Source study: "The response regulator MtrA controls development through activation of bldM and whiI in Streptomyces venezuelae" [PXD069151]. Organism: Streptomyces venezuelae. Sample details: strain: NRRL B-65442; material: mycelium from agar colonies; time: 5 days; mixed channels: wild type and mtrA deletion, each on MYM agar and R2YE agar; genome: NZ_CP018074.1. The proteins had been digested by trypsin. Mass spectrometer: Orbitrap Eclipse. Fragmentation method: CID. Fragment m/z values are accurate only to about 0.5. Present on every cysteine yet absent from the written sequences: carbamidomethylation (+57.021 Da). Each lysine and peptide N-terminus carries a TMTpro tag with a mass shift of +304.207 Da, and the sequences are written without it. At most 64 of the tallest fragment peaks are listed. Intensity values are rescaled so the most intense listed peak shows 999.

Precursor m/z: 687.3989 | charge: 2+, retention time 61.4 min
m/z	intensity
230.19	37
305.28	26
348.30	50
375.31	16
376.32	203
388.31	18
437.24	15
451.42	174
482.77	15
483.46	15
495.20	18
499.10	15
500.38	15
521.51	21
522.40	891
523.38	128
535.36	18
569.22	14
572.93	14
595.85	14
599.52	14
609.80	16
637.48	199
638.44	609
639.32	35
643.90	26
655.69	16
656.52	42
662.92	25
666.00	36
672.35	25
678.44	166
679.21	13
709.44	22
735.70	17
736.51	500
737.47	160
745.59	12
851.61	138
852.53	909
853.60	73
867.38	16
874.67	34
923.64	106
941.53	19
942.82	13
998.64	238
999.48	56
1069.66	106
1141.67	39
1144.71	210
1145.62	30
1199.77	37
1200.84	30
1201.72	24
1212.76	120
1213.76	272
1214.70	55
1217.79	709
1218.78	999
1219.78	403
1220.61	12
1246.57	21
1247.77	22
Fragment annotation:
mz,ion
451.42,y1 +K
522.40,y2 +A
637.48,y3 +D
736.51,y4 +V
851.61,y5 +D
998.64,y6 +F
376.32,b1 +A
523.38,b2 +F
638.44,b3 +D
852.53,b5 +VD
923.64,b6 +A
348.30,a1
709.44,a4
678.44,precursor-H2O++
639.32,b3 isotope
853.60,b5 isotope
999.48,y6 isotope
Plausible peptides:
- AFDVDAK (99%)
Chemical formula: C50[13C]14H102N10[15N]4O18; Precursor mass error: -1.1 ppm; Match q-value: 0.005; Observed mass: 1372.783 Da; Cleavage: one end was not made by the enzyme